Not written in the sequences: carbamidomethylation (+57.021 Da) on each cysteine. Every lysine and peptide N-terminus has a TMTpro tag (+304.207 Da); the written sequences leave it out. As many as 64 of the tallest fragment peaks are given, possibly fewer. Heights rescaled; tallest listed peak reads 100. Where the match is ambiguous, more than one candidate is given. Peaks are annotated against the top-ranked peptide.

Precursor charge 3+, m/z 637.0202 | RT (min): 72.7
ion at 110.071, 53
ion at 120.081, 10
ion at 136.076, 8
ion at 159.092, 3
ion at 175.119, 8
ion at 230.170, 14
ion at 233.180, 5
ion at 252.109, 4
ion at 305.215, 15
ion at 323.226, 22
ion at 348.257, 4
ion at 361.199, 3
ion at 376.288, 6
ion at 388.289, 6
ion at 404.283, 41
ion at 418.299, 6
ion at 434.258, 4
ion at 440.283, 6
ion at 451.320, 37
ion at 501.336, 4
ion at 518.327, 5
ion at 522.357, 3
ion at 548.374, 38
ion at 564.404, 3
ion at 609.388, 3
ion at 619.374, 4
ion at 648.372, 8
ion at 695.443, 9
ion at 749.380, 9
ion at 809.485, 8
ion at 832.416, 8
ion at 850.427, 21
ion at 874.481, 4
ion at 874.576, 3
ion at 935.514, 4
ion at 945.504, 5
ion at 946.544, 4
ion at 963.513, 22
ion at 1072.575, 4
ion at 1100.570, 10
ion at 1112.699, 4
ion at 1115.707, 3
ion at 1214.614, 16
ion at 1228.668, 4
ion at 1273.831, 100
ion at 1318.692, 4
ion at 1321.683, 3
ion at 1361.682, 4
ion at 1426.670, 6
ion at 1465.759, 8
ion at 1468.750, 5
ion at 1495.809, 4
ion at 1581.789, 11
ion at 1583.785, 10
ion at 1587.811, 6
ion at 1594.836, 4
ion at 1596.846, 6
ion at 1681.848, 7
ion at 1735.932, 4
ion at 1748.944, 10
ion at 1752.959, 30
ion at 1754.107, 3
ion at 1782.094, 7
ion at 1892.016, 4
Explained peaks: y1 +K = 451.320, y2 +P = 548.374, y3 +F = 695.443, y4 +N = 809.485, y5 +H = 946.544, b1 +E = 434.258, b3 +WE = 749.380, b4 +T = 850.427, b5 +L = 963.513, b6 +H = 1100.570, b7 +N = 1214.614, b8 +F = 1361.682, b4-18 = 832.416, b5-18 = 945.504, a5 = 935.514, a6 = 1072.575, Imm-H = 110.071, Imm-F = 120.081, Imm-W = 159.092, intact tag = 305.215
Assignment: EWETLHNFPK - 99%
Modified residues: only the fixed ones | Elemental formula: C77[13C]14H135N17[15N]4O23 | Monoisotopic mass: 1908.0391 Da | Precursor mass error: -0.2 ppm | Explained intensity: 41% | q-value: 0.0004 | Protein: Calcium-activated potassium channel subunit alpha-1 (Kcnma1, Q62976) | Taxon: Rattus norvegicus | Observed mass: 1908.039 Da | Residues the ladder does not order: W2-E3

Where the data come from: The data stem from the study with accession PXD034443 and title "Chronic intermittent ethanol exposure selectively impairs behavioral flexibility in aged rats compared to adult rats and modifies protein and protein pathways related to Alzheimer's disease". The sample was prepared from Rattus norvegicus. Sample conditions: material: hippocampus; time: young adult (8 weeks old at start); tmt mix: ethanol gavage and water gavage rats; fraction: 4. Digestion enzyme: trypsin. MS instrument: Q Exactive HF.